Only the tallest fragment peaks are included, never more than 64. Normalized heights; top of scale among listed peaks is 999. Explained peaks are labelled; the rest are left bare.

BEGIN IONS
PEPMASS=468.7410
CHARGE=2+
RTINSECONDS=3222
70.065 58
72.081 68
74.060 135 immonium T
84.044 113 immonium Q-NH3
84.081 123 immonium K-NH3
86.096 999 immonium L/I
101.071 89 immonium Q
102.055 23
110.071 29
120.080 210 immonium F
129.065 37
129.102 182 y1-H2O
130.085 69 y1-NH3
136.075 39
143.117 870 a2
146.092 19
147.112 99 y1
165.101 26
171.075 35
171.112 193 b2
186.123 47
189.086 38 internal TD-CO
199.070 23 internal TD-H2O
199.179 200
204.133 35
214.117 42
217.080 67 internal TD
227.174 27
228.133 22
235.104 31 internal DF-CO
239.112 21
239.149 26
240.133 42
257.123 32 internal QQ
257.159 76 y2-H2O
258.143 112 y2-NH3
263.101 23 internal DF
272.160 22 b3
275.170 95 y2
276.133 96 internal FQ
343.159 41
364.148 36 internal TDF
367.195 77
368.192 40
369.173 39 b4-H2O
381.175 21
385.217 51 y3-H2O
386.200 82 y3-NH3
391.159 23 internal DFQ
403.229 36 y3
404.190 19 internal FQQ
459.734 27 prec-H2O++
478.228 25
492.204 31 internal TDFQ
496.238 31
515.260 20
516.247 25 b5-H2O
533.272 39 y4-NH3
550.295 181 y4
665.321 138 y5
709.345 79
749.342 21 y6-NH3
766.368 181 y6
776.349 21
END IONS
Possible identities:
1. GLTDFQQK (99%)
Theoretical neutral mass: 935.4712 Da
Intensity explained: 80%
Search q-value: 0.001
Measured neutral mass: 935.467 Da
Residues the ladder does not order: G1-L2

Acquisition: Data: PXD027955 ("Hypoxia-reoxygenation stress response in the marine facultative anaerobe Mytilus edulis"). Species of origin: Mytilus edulis. The sample: material: digestive gland mitochondria; extract: phosphoprotein enrichment; treatment: normoxic control. Enzyme: trypsin. Data were collected on Q Exactive.